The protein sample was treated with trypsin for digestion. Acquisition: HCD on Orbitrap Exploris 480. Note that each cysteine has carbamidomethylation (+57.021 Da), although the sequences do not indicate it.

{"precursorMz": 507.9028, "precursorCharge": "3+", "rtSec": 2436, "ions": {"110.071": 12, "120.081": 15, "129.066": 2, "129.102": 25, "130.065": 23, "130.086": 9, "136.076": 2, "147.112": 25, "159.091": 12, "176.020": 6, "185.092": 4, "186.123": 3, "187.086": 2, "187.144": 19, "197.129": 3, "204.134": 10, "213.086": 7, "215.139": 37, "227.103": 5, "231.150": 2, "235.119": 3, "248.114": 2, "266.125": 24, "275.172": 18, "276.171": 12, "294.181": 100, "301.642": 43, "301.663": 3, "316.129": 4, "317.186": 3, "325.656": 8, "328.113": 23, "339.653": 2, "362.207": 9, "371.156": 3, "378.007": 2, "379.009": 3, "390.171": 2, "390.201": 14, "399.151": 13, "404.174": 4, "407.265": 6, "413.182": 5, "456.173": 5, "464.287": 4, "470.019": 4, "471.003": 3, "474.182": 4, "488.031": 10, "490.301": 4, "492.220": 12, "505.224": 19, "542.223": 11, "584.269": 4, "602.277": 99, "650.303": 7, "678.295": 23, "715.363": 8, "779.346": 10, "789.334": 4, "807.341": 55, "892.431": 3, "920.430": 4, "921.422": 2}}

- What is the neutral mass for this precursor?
  That works out to 1520.687 Da: (m/z − 1.00728) × 3.

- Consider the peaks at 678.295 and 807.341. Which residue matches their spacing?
  The residue matching the gap of 129.046 is glutamate (E), residue mass 129.043.

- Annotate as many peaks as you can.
  602.277	y6+
807.341	b7+
301.642	y6++
147.112	y1+
129.102	y1-H2O+
266.125	b3+
328.113	internal PDD
678.295	b6+
505.224	y5+
275.172	y3+
390.201	y4+
399.151	internal PDDA
110.071	imm. H
159.091	imm. W
492.220	b5+
542.223	internal PEWE
779.346	a7+
204.134	y2+
130.086	y1-NH3+
715.363	y7+
650.303	a6+
213.086	internal PD
456.173	internal PDDAG
413.182	internal PEW
227.103	internal PE
584.269	y6-H2O+
920.430	b8+
316.129	internal EW
789.334	b7-H2O+
185.092	internal PD-CO
404.174	b7++
186.123	y2-H2O+
235.119	internal HP
892.431	a8+
339.653	b6++
129.066	b2+
248.114	b3-H2O+

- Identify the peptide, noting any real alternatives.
  AGHPEWELPDDAGK (prob. 99%)

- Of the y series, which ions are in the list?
  y1, y2, y3, y4, y5, y6 and y7.

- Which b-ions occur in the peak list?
  b2, b3, b5, b6, b7 and b8.

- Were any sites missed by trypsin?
  No, none.